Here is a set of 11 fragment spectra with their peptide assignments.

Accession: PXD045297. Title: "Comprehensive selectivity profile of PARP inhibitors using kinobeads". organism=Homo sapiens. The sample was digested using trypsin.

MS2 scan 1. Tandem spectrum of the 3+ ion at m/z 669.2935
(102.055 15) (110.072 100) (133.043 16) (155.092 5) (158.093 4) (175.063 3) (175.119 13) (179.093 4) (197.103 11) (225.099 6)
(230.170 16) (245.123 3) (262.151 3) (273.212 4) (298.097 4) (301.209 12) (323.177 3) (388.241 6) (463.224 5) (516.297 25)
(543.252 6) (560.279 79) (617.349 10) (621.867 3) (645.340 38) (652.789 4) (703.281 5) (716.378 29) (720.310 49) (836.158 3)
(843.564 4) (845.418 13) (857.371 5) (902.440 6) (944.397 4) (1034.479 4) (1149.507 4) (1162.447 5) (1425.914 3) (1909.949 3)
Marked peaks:
mz,ion
175.119,y1 +R
262.151,y2 +S
463.224,y4 +SN
560.279,y5 +P
720.310,y6 +C(cam)
857.371,y7 +H
944.397,y8 +S
301.209,b1 +(tmt)-A
388.241,b2 +S
516.297,b3 +Q
645.340,b4 +E
716.378,b5 +A
845.418,b6 +E
902.440,b7 +G
1149.507,b9 +C(cam)S
158.093,y1-NH3
245.123,y2-NH3
543.252,y5-NH3
703.281,y6-NH3
273.212,a1
617.349,a4
197.103,internal SH-CO
225.099,internal SH
298.097,internal HC(cam)
102.055,Imm-E
110.072,Imm-H
133.043,Imm-C(cam)
230.170,tag ion
Best candidate: (tmt)-ASQEAEGC(cam)SHC(cam)PSNSR
Confidence: 99%
Precursor error: +0.3 ppm | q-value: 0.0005

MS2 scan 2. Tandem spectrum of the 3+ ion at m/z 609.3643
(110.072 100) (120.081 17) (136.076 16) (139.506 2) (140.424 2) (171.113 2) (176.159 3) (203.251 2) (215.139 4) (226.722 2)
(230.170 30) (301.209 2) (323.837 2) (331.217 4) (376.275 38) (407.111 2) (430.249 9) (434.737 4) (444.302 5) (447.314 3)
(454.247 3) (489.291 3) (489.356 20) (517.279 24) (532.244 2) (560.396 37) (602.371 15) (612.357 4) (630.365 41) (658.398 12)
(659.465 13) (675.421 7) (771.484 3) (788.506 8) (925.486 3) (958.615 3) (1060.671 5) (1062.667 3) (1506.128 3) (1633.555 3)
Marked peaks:
mz,ion
376.275,y1 +K(tmt)
489.356,y2 +I
560.396,y3 +A
659.465,y4 +V
788.506,y5 +E
958.615,y7 +GL
301.209,b1 +(tmt)-A
430.249,b2 +E
517.279,b3 +S
630.365,b4 +I
434.737,b6++ +HT
925.486,b7 +G
771.484,y5-NH3
612.357,b4-H2O
454.247,b7-H2O++
489.291,a3
602.371,a4
171.113,internal GL
110.072,Imm-H
230.170,tag ion
Best candidate: (tmt)-AESIHTGLEVAIK(tmt)
Confidence: 99%
Precursor error: -0.2 ppm | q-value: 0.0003

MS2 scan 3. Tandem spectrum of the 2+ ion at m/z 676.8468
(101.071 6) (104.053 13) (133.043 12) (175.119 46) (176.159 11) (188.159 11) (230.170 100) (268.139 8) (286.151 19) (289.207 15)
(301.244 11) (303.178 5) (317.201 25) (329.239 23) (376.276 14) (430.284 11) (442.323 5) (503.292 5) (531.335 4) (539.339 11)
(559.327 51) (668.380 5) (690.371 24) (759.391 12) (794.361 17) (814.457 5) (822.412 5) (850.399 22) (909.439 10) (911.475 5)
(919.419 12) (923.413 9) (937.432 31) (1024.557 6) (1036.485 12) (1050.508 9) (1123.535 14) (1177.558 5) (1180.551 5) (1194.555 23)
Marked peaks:
mz,ion
175.119,y1 +R
303.178,y2 +Q
503.292,y4 +SI
794.361,y6 +MC(cam)
923.413,y7 +E
1036.485,y8 +L
317.201,b1 +(tmt)-S
430.284,b2 +L
559.327,b3 +E
690.371,b4 +M
850.399,b5 +C(cam)
937.432,b6 +S
1050.508,b7 +I
286.151,y2-NH3
919.419,b6-H2O
289.207,a1
531.335,a3
909.439,a6
101.071,Imm-Q
104.053,Imm-M
133.043,Imm-C(cam)
230.170,tag ion
Best candidate: (tmt)-SLEMC(cam)SIQR
Confidence: 99%
Precursor error: -0.0 ppm | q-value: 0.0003

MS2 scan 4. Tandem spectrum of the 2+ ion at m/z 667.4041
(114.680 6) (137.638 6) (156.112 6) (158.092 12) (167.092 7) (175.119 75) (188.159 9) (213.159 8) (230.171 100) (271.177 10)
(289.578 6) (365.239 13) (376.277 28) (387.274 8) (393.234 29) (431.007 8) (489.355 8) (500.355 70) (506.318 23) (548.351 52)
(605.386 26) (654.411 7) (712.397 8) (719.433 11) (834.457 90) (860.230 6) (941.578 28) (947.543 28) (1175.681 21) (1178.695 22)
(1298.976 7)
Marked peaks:
mz,ion
175.119,y1 +R
387.274,y3 +VL
500.355,y4 +L
941.578,y8
393.234,b1 +(tmt)-Y
506.318,b2 +L
605.386,b3 +V
719.433,b4 +N
834.457,b5 +D
947.543,b6 +L
158.092,y1-NH3
271.177,y2-NH3
712.397,y6-NH3
365.239,a1
213.159,internal LV
230.171,tag ion
Best candidate: (tmt)-YLVNDLVLR
Confidence: 99%
Precursor error: -2.4 ppm | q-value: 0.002

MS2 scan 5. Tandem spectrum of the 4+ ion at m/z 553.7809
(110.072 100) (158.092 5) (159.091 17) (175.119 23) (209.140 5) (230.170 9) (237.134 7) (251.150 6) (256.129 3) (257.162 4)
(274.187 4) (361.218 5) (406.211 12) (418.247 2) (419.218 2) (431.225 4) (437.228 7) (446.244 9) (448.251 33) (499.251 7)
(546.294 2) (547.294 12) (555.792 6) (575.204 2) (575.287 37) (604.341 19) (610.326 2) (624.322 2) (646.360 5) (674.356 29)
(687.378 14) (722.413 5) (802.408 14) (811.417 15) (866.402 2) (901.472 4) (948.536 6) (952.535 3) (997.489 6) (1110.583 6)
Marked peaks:
mz,ion
175.119,y1 +R
274.187,y2 +V
361.218,y3 +S
448.251,y4 +S
604.341,y6 +GV
866.402,y8 +DM(ox)
446.244,b2 +(tmt)-SE
575.287,b3 +E
674.356,b4 +V
811.417,b5 +H
406.211,b5++
997.489,b6 +W
499.251,b6++
1110.583,b7 +L
555.792,b7++
624.322,b8++ +H
158.092,y1-NH3
257.162,y2-NH3
431.225,y4-NH3
687.378,y7-CH4SO
802.408,y8-CH4SO
901.472,y9-CH4SO
418.247,a2
547.294,a3
646.360,a4
209.140,internal VH-CO
237.134,internal VH
251.150,internal LH
437.228,internal HWL
110.072,Imm-H
159.091,Imm-W
230.170,tag ion
Best candidate: (tmt)-SEEVHWLHVDM(ox)GVSSVR
Confidence: 99%
Precursor error: -0.0 ppm | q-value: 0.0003

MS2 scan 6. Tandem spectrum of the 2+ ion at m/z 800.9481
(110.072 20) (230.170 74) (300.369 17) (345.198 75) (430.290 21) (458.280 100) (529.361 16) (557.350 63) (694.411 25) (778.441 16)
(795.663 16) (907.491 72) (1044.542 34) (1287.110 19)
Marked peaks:
mz,ion
907.491,y6
1044.542,y7 +H
345.198,b1 +(tmt)-D
458.280,b2 +L
557.350,b3 +V
694.411,b4 +H
430.290,a2
529.361,a3
110.072,Imm-H
230.170,tag ion
Best candidate: (tmt)-DLVHGNVC(cam)TK(tmt)
Confidence: 90%
Precursor error: +0.5 ppm | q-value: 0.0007

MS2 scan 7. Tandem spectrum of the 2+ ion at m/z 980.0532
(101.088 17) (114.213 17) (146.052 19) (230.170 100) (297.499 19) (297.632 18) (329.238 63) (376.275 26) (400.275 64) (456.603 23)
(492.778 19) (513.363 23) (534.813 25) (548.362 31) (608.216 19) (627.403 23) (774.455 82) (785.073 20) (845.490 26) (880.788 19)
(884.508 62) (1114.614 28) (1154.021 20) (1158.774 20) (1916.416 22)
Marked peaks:
mz,ion
376.275,y1 +K(tmt)
548.362,y3 +AT
774.455,y5 +PE
845.490,y6 +A
329.238,b1 +(tmt)-V
400.275,b2 +A
513.363,b3 +L
627.403,b4 +N
884.508,b6 +QE
1114.614,b8 +VM
230.170,tag ion
Best candidate: (tmt)-VALNQEVMAPEATK(tmt)
Confidence: 99%
Precursor error: +0.3 ppm | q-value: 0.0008

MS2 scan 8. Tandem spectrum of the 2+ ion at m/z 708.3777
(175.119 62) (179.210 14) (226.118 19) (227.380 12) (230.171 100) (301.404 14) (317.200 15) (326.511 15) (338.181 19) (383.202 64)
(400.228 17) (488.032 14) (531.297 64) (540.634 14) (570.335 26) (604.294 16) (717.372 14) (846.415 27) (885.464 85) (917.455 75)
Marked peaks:
mz,ion
175.119,y1 +R
400.228,y3 +PQ
570.335,y5 +AV
885.464,y7 +WE
317.200,b1 +(tmt)-S
531.297,b3 +VD
717.372,b4 +W
846.415,b5 +E
917.455,b6 +A
383.202,y3-NH3
226.118,internal PQ
230.171,tag ion
Best candidate: (tmt)-SVDWEAVPQR
Confidence: 99%
Precursor error: +0.1 ppm | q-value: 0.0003

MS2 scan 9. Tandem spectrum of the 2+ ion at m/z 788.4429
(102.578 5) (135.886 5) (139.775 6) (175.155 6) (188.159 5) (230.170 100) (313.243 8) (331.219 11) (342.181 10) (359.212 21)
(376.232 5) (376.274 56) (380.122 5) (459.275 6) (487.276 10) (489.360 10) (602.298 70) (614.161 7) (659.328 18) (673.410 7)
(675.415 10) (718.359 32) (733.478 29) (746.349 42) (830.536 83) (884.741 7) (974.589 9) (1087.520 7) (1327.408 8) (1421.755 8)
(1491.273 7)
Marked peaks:
mz,ion
376.274,y1 +K(tmt)
489.360,y2 +I
733.478,y4 +PF
830.536,y5 +P
974.589,y7 +GS
359.212,b1 +(tmt)-E
487.276,b3 +GA
602.298,b4 +D
659.328,b5 +G
746.349,b6 +S
1087.520,b9 +PPF
331.219,a1
459.275,a3
718.359,a6
342.181,internal PPF
230.170,tag ion
Best candidate: (tmt)-EGADGSPPFIK(tmt)
Confidence: 99%
Precursor error: +0.2 ppm | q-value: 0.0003

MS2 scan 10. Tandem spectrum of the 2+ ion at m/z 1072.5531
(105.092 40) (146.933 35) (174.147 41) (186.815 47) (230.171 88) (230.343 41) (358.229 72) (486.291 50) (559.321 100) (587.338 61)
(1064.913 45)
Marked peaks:
mz,ion
559.321,y5
358.229,b1 +(tmt)-Q
486.291,b2 +Q
587.338,b3 +T
230.171,tag ion
Best candidate: (tmt)-QQTVGGVNYFFDVEVGR
Confidence: 90%
Precursor error: +0.7 ppm | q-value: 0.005

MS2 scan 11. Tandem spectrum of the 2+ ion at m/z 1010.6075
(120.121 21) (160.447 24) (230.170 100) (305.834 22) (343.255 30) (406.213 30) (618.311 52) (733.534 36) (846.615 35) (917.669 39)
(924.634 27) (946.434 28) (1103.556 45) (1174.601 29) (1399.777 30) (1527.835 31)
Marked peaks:
mz,ion
733.534,y2 +K(tmt)K(tmt)
846.615,y3 +I
917.669,y4 +A
343.255,b1 +(tmt)-L
618.311,b3 +C(cam)D
1103.556,b8
1174.601,b9 +A
230.170,tag ion
Best candidate: (tmt)-LC(cam)DSGELVAIK(tmt)K(tmt)
Confidence: 90%
Precursor error: -0.1 ppm | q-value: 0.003